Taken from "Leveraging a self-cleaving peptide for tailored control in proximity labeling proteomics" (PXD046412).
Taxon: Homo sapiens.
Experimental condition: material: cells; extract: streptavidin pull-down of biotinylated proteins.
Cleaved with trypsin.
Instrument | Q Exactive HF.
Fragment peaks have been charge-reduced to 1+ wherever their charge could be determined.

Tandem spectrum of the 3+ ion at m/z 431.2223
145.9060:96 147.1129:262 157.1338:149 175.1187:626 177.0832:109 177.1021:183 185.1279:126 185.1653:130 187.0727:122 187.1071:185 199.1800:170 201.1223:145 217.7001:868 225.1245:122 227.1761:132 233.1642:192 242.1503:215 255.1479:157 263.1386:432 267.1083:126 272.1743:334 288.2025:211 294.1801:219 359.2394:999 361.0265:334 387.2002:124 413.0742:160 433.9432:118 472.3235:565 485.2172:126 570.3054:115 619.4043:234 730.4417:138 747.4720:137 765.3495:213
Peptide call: ADVEEEFLALR
Confidence: 99%
Elemental formula: C57H90N14O20 | Precursor error: -0.4 ppm | Bonds covered: 5 of 10 | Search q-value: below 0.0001 | Source protein: Proliferation marker protein Ki-67 (MKI67, P46013) | Species: Homo sapiens | Order not shown by the fragments: A1-D2, V3-F7
Fragment ions:
  175.1187 y1
  187.0727 b2
  288.2025 y2
  359.2394 y3
  472.3235 y4